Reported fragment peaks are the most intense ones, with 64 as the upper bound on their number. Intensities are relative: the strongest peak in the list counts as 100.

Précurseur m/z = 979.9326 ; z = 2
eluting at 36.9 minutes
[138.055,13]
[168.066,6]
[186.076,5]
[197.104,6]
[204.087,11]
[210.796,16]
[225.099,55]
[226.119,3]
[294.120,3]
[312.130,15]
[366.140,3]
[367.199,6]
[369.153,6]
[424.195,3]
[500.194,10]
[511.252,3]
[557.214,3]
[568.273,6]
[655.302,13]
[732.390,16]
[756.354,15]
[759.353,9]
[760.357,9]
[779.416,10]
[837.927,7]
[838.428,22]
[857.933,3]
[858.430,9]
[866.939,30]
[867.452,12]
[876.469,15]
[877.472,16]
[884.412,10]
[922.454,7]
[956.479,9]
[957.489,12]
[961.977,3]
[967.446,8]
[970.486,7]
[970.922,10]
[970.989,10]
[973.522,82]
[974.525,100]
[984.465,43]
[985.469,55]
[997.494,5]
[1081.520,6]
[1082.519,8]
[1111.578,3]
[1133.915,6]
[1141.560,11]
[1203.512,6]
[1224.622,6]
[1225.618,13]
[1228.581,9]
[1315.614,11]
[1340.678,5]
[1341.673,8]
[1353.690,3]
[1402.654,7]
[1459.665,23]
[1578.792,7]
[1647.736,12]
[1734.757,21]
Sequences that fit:
1. SHSGMGSSSGSIQTSGGSGYK, high, 99%
Modified residues: none
Molecular formula: C77H123N25O33S
Matched intensity: 30%
Protein match: Keratin, type II cytoskeletal 2 oral (KRT76, Q01546)
Residues: 594-614
Precursor neutral mass: 1957.851 Da
Matched peaks:
367.199,y3
511.252,y5
568.273,y6
655.302,y7
756.354,y8
884.412,y9
997.494,y10
1141.560,y12
1228.581,y13
1315.614,y14
1402.654,y15
1459.665,y16
1647.736,y18
1734.757,y19
225.099,b2
312.130,b3
369.153,b4
500.194,b5
557.214,b6
1203.512,b13
294.120,b3-18
197.104,a2
970.922,precursor-18(2+)

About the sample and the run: Sample from Homo sapiens. Recorded for this sample: material: stimulated saliva; extract: LysC and trypsin digest; method: nano-LC C18 reversed phase, Q Exactive HF, top12 DDA HCD. Method used for fragmentation: HCD.